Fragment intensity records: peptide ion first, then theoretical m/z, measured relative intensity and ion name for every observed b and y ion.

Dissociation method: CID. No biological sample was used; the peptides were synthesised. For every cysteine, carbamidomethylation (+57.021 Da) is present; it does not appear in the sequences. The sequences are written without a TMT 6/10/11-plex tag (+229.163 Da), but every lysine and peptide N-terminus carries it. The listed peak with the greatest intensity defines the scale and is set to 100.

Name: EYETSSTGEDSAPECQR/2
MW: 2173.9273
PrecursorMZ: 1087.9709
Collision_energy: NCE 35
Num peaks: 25
359.2128 7 b1
463.2082 9 y3
522.2761 8 b2
651.3187 21 b3
689.3035 25 y5
752.3664 11 b4
760.3406 7 y6
839.3984 9 b5
847.3727 100 y7
908.8682 5 y16++
926.4305 8 b6
962.3996 15 y8
1027.4781 8 b7
1148.4636 11 y10
1213.5422 13 b9
1249.5114 7 y11
1328.5691 60 b10
1336.5433 9 y12
1415.6012 8 b11
1423.5754 10 y13
1486.6383 18 b12
1524.6230 13 y14
1653.6656 4 y15
1712.7336 4 b14
1816.7290 7 y16

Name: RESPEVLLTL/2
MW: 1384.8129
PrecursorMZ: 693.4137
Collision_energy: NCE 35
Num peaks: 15
233.1496 4 y2
386.2713 2 b1
414.7243 16 b5++
464.2585 22 b6++
515.3139 4 b2
520.8005 78 b7++
577.3425 100 b8++
602.3459 2 b3
627.8664 67 b9++
784.4815 1 y7
828.4413 8 b5
871.5135 1 y8
927.5097 13 b6
1040.5938 19 b7
1153.6779 14 b8

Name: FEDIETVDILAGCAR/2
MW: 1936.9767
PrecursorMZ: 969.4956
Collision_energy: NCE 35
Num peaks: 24
377.2386 8 b1
463.2082 5 y4
506.2812 17 b2
534.2453 6 y5
621.3082 97 b3
647.3293 10 y6
734.3922 18 b4
760.4134 100 y7
863.4348 32 b5
875.4404 20 y8
974.5088 3 y9
1063.5509 11 b7
1075.5564 27 y10
1178.5779 83 b8
1204.5990 21 y11
1291.6619 12 b9
1317.6831 76 y12
1404.7460 8 b10
1432.7101 17 y13
1475.7831 6 b11
1532.8046 2 b12
1561.7527 10 y14
1692.8352 1 b13
1763.8723 3 b14